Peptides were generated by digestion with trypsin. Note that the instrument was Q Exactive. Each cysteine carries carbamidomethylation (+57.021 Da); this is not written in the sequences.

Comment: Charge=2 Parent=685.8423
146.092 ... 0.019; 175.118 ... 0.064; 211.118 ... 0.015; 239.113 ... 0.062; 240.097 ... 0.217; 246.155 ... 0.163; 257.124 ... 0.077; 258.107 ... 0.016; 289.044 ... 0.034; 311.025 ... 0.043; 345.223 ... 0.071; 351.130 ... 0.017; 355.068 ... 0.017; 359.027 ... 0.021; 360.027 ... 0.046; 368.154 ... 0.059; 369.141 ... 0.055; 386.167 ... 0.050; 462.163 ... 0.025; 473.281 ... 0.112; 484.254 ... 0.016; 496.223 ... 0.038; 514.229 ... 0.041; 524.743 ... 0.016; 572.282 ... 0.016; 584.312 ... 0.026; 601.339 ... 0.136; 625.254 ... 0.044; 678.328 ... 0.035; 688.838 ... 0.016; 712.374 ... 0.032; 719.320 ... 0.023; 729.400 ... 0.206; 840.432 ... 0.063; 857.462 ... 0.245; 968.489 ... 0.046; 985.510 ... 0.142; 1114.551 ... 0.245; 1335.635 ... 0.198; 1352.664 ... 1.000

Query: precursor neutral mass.
1369.670 Da. Working: subtract the proton mass 1.00728 from the m/z, then multiply by 2.

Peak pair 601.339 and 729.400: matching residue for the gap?
Spacing 128.061 -> glutamine (Q), residue mass 128.059.

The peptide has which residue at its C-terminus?
Arginine, written R.

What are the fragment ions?
y1 +R at 175.118, y2 +A at 246.155, y3 +V at 345.223, y4 +Q at 473.281, y5 +Q at 601.339, y6 +Q at 729.400, y7 +Q at 857.462, y8 +Q at 985.510, y9 +E at 1114.551, b2 +QQ at 257.124, b3 +E at 386.167, b4 +Q at 514.229, y5-NH3 at 584.312, y6-NH3 at 712.374, y7-NH3 at 840.432, y8-NH3 at 968.489, b2-H2O at 239.113, b2-NH3 at 240.097, b3-H2O at 368.154, b3-NH3 at 369.141, b5-NH3 at 625.254, int(QE) at 258.107, int(QQQV) at 484.254

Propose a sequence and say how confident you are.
{"QQEQQQQQVAR": "99%"}